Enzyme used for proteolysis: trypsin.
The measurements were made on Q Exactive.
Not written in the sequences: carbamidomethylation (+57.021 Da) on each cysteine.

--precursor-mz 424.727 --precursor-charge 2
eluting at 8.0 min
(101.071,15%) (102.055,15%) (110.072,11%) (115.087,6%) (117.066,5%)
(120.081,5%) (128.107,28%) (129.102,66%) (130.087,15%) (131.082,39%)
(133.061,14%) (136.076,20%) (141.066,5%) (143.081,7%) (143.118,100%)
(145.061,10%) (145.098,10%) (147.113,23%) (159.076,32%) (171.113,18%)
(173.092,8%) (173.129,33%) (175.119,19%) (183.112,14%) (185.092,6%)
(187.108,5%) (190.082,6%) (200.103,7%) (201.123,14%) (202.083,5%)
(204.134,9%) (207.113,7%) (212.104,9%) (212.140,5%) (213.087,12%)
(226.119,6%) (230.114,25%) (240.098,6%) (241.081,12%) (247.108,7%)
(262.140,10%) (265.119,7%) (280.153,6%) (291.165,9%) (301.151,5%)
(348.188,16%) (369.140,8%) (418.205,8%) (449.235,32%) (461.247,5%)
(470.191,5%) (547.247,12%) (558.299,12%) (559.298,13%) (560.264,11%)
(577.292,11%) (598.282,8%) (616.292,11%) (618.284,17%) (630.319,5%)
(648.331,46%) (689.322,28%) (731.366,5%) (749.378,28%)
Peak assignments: 147.11 [y1], 204.13 [y2], 291.17 [y3], 348.19 [y4], 449.24 [y5], 577.29 [y6], 648.33 [y7], 749.38 [y8], 201.12 [b2], 129.10 [y1-H2O], 130.09 [y1-NH3], 187.11 [y2-NH3], 560.26 [y6-NH3], 630.32 [y7-H2O], 731.37 [y8-H2O], 183.11 [b2-H2O], 173.13 [a2], 202.08 [internal-GSG], 301.15 [internal-TAQ], 101.07 [imm. Q]
Call: VTAQTGSGK
Estimated confidence: firm
Formula: C34H61N11O14; Explained intensity: 38%; Bond coverage: 8 of 8; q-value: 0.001; Neutral mass: 847.439 Da